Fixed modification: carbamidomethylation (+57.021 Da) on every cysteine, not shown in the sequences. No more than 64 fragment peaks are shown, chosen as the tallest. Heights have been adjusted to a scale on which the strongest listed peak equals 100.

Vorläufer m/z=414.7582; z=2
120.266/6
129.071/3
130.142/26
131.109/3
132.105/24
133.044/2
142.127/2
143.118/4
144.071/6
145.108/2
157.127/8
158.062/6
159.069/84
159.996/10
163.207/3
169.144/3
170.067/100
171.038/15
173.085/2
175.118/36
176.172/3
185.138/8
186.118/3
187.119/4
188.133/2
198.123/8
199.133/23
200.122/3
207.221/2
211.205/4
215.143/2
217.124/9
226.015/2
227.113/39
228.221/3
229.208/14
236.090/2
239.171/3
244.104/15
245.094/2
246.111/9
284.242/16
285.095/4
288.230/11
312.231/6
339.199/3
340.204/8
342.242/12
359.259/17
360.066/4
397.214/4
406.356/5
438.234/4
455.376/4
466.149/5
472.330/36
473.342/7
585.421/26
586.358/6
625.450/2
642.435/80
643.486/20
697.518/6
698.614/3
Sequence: WGLLLAR (very high, 99%)
Modifications: none | Chemical formula: C40H65N11O8 | Calculated monoisotopic mass: 827.5018 Da | Mass error: +0.1 ppm | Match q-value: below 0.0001 | Protein match: Acyl-CoA dehydrogenase (MSMEI_6406, I7GB42) | Position in protein: 157-163 | Species: Mycolicibacterium smegmatis | Measured neutral mass: 827.502 Da | Residues whose order the peaks leave open: L4-A6
Ions assigned: y1 (175.118), b2 (244.104), y4 (472.330), y5 (585.421), y6 (642.435)

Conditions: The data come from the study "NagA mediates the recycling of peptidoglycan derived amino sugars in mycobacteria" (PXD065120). In terms of species, the sample is from Mycolicibacterium smegmatis. Sample details: material: whole cells; medium: Middlebrook 7H9; time: mid-exponential phase (OD600 0.8); genotype: wild type. Cleavage enzyme: trypsin. Instrument used: Orbitrap Fusion.